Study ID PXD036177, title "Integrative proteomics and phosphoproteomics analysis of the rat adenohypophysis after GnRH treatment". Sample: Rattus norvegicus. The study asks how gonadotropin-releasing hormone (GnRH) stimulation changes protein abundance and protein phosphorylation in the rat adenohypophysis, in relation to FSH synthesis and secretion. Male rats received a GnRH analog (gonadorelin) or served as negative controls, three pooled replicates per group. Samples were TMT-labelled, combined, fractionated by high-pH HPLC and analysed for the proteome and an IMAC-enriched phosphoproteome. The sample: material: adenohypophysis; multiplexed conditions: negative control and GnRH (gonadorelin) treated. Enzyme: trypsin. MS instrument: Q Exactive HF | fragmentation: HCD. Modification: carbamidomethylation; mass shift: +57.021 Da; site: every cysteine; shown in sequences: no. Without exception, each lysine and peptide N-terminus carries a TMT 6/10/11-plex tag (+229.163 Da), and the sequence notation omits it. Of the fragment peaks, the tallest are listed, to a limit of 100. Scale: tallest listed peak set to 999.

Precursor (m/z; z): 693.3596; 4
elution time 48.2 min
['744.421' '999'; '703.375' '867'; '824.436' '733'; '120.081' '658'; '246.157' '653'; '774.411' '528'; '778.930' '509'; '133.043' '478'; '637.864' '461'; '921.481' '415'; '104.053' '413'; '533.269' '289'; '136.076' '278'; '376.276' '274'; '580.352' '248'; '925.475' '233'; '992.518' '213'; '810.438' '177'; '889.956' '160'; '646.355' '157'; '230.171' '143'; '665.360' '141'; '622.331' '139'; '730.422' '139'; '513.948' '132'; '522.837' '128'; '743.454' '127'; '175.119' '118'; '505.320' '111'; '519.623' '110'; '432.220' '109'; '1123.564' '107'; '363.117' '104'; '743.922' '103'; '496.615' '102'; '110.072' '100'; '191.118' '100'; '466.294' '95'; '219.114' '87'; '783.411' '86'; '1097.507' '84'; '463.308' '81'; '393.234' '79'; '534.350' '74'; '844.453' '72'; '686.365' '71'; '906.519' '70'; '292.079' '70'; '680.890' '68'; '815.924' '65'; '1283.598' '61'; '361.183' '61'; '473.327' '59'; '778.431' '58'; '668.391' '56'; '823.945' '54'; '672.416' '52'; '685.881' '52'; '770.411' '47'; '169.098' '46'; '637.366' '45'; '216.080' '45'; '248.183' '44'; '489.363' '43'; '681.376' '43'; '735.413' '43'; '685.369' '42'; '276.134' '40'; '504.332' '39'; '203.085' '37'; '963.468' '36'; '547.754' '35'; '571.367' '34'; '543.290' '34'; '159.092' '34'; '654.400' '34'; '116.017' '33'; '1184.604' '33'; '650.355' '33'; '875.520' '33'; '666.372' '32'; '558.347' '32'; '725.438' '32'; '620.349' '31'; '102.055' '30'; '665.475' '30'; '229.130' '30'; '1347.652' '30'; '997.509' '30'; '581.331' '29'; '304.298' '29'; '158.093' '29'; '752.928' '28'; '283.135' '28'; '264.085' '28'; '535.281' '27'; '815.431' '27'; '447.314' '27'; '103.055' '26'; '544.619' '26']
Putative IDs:
1. KICALDDNVCMAFAGLTADAR	99%
Calculated monoisotopic mass: 2769.4018 Da; Matched intensity: 67%; Bond coverage: 16 of 20; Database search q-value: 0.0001; Neutral mass: 2769.409 Da
Fragment assignments: 104.053 is imm M, 120.081 is imm F, 133.043 is imm C(cam), 158.093 is y1-NH3, 175.119 is y1, 191.118 is int. AF-CO, 203.085 is int. MA, 219.114 is int. AF, 229.130 is y2-NH3, 230.171 is intact tag, 246.157 is y2, 264.085 is int. CM-CO, 276.134 is int. FAG, 292.079 is int. CM, 361.183 is y3, 363.117 is int. CMA, 432.220 is y4, 466.294 is b4(2+), 522.837 is b5(2+), 533.269 is y5, 580.352 is b6(2+), 637.864 is b7(2+), 646.355 is y6, 685.369 is y7-H2O, 685.881 is b8-H2O(2+), 703.375 is y7, 735.413 is b9-H2O(2+), 744.421 is b9(2+), 774.411 is y8, 815.431 is b10-H2O(2+), 815.924 is b10-NH3(2+), 824.436 is b10(2+), 889.956 is b11(2+), 921.481 is y9, 925.475 is b12(2+), 992.518 is y10, 1123.564 is y11, 1283.598 is y12